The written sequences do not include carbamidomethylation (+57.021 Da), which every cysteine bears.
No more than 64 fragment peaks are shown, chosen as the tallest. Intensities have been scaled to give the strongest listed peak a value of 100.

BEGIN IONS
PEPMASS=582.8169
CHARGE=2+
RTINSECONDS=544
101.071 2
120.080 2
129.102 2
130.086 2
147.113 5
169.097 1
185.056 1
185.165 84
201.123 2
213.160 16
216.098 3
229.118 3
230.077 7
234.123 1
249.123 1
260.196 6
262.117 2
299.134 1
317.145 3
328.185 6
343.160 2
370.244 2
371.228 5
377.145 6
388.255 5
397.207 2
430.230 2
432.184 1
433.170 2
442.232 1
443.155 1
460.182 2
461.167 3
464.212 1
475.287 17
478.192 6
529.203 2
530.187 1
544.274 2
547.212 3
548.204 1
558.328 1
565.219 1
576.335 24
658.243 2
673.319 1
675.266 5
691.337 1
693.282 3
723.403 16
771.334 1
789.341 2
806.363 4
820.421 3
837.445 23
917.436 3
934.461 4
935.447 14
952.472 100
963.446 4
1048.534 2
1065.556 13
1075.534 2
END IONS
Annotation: 147.113 [y1], 260.196 [y2], 388.255 [y3], 475.287 [y4], 576.335 [y5], 723.403 [y6], 837.445 [y7], 952.472 [y8], 1065.556 [y9], 213.160 [b2], 328.185 [b3], 442.232 [b4], 129.102 [y1-H2O], 130.086 [y1-NH3], 370.244 [y3-H2O], 371.228 [y3-NH3], 558.328 [y5-H2O], 820.421 [y7-NH3], 934.461 [y8-H2O], 935.447 [y8-NH3], 1048.534 [y9-NH3], 673.319 [b6-NH3], 185.165 [a2], 201.123 [int ID-CO], 216.098 [int SQ], 229.118 [int ID], 230.077 [int DN], 234.123 [int NF-CO], 249.123 [int FT], 262.117 [int NF], 299.134 [int TSQ-H2O], 317.145 [int TSQ], 343.160 [int IDN], 377.145 [int DNF], 430.230 [int TSQL], 464.212 [int FTSQ], 478.192 [int DNFT], 101.071 [imm. Q], 120.080 [imm. F]
Top hit: VIDNFTSQLK
Match confidence: 99%
Error: +0.5 ppm
Share of listed intensity explained: 89%
Bonds covered: 9 of 9
Neutral mass: 1163.619 Da
Residues whose order the peaks leave open: none

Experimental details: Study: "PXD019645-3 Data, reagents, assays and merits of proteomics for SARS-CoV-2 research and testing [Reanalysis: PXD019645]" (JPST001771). Sample conditions: material: cells. Protease for the digest: trypsin. MS/MS acquired on Orbitrap Fusion Lumos.